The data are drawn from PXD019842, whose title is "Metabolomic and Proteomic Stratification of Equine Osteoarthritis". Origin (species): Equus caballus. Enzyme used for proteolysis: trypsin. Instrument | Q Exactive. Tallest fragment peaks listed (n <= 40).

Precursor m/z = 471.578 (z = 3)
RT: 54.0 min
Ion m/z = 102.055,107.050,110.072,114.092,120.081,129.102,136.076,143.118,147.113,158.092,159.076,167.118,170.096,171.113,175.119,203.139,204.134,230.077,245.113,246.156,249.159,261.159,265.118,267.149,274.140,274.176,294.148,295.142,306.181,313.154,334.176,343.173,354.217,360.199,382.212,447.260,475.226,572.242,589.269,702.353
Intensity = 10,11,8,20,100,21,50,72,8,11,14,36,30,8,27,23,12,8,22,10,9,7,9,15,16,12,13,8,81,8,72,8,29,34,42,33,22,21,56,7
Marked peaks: imm. Y at 136.076, a1 at 143.118, y1-NH3 at 158.092, b1 at 171.113, y1 at 175.119, internal ND at 230.077, y2 at 246.156, internal YT at 265.118, a2 at 306.181, b2 at 334.176, y3-NH3 at 343.173, y3 at 360.199, b3 at 447.260, y4 at 475.226, y5-NH3 at 572.242, y5 at 589.269, y6 at 702.353
Peptide call: (cam)-IYLYTLNDNAR 0.85
Molecular formula: C63H97N17O20 | Intensity explained: 53% | Bond coverage: 9 of 10 | Species: Equus caballus | Neutral mass: 1411.712 Da | Order not shown by the fragments: Y4-T5